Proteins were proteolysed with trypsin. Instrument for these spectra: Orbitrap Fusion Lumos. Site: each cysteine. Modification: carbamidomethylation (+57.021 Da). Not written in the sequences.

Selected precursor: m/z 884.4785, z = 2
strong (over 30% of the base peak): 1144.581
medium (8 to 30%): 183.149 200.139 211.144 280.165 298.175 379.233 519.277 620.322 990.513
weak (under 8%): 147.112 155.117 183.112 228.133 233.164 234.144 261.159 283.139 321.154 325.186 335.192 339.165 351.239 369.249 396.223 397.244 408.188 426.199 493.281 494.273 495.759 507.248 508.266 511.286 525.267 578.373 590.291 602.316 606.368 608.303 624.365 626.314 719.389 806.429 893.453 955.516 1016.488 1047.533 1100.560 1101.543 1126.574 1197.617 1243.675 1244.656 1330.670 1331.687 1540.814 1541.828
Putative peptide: NIPISVPGPSSVTPSTSK (99%)
Formula: C77H130N20O27; Precursor mass error: +0.6 ppm; Share of listed intensity explained: 77%; Bond coverage: 14 of 17; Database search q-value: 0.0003; Neutral mass: 1766.942 Da; Order taken from the database: N1-I2, S5-V6, P14-S15
Fragment annotation:
147.112 → y1
234.144 → y2
335.192 → y3
519.277 → y5
620.322 → y6
719.389 → y7
806.429 → y8
893.453 → y9
990.513 → y10
495.759 → y10++
1047.533 → y11
1144.581 → y12
1330.670 → y14
1540.814 → y16
228.133 → b2
325.186 → b3
624.365 → b6
602.316 → y6-H2O
1126.574 → y12-H2O
606.368 → b6-H2O
200.139 → a2
183.149 → internal-IP-CO
211.144 → internal-IP
280.165 → internal-PIS-H2O
298.175 → internal-PIS
339.165 → internal-PGPS
397.244 → internal-PISV
426.199 → internal-PGPSS
525.267 → internal-PGPSSV
1541.828 → y16 isotope